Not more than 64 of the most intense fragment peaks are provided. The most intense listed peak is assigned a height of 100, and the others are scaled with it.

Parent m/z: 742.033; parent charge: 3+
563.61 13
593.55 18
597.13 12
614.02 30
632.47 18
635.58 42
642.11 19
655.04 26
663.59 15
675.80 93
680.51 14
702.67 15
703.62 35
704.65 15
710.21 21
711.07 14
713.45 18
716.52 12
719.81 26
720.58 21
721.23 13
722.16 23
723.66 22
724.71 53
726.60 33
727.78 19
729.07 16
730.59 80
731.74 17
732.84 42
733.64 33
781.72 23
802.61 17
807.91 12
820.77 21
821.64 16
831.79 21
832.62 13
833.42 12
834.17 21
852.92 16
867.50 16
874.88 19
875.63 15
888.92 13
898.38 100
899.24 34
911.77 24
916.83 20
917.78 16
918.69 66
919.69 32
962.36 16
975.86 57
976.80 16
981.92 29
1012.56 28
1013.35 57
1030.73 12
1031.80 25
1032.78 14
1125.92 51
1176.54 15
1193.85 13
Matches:
1) SITKEDLENYISTHYTGPR (0.99)
Modified residues: none | Calculated mass: 2223.0808 Da | Backbone bonds with an ion: 10 of 18 | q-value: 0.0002 | Residues whose order the peaks leave open: S1-I2, K4-L7, Y15-R19
Fragment annotation:
563.61 13 ?
593.55 18 y5
597.13 12 ?
614.02 30 ?
632.47 18 ?
635.58 42 ?
642.11 19 ?
655.04 26 y11^2+
663.59 15 ?
675.80 93 y17^3+
680.51 14 ?
702.67 15 ?
703.62 35 ?
704.65 15 ?
710.21 21 ?
711.07 14 ?
713.45 18 y18^3+ or y6-NH3
716.52 12 ?
719.81 26 y12^2+
720.58 21 ?
721.23 13 ?
722.16 23 ?
723.66 22 ?
724.71 53 ?
726.60 33 ?
727.78 19 ?
729.07 16 ?
730.59 80 y6
731.74 17 y6 iso1
732.84 42 ?
733.64 33 ?
781.72 23 ?
802.61 17 ?
807.91 12 ?
820.77 21 ?
821.64 16 ?
831.79 21 y7
832.62 13 y7 iso1
833.42 12 ?
834.17 21 ?
852.92 16 ?
867.50 16 ?
874.88 19 ?
875.63 15 ?
888.92 13 ?
898.38 100 y15^2+ or b15^2+
899.24 34 ?
911.77 24 ?
916.83 20 ?
917.78 16 ?
918.69 66 y8
919.69 32 y8 iso1
962.36 16 y16^2+
975.86 57 ?
976.80 16 ?
981.92 29 ?
1012.56 28 ?
1013.35 57 ?
1030.73 12 b9
1031.80 25 y9
1032.78 14 y9 iso1
1125.92 51 ?
1176.54 15 ?
1193.85 13 b10

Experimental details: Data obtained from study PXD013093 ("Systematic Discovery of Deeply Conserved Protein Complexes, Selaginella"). The sample was taken from Selaginella moellendorffii. The sample: run type: fraction series; material: green tissue; extract: native protein extract, size exclusion chromatography; fraction: SEC fraction 04. The protein sample was treated with trypsin for digestion. Measurements were performed with Orbitrap Fusion Lumos as the instrument. Fragment m/z values are accurate only to about 0.5.